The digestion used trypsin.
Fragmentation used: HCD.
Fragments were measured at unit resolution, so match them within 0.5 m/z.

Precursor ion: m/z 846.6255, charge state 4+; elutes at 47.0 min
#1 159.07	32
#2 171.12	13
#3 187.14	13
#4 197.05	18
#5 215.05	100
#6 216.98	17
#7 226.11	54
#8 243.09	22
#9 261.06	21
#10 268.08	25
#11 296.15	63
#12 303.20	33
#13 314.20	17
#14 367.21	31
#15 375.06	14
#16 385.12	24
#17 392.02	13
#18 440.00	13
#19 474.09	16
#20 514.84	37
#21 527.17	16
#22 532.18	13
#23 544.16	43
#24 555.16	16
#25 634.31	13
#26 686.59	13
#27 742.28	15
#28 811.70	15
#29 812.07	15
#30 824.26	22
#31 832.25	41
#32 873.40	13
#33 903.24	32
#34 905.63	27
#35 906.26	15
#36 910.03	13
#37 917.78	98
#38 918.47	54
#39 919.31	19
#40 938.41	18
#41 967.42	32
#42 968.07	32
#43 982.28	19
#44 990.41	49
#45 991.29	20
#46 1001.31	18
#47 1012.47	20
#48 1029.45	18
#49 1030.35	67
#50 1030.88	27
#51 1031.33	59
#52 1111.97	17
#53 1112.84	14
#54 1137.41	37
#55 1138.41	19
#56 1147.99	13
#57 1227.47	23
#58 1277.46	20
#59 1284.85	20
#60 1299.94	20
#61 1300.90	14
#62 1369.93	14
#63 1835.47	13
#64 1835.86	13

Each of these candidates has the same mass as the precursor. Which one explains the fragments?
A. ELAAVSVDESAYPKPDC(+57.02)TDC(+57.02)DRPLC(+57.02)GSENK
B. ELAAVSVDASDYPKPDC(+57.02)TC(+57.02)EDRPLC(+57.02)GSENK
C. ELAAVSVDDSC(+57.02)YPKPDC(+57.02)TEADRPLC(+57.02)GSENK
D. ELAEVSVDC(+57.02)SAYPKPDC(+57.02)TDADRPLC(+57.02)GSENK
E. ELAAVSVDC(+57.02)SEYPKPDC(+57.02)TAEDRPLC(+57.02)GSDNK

E fits best. Matched b and y ion counts: 11 for A, 10 for B, 9 for C, 12 for D and 15 for E.

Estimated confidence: 0.99
Identified fragments: 215.05 a(2) | 243.09 b(2) | 261.06 y(2) | 296.15 b(3)-H2O | 314.20 b(3) | 367.21 b(4)-H2O | 385.12 b(4) | 812.07 y(14)²⁺ | 824.26 b(15)²⁺ | 832.25 b(22)³⁺ | 873.40 y(8)-NH3 | 905.63 y(23)³⁺ | 917.78 y(16)²⁺ | 938.41 y(24)³⁺ | 967.42 y(25)³⁺ | 982.28 y(17)²⁺ | 1029.45 y(9)-NH3 | 1030.35 y(18)²⁺ | 1111.97 y(19)²⁺ or b(20)²⁺ | 1299.94 y(22)²⁺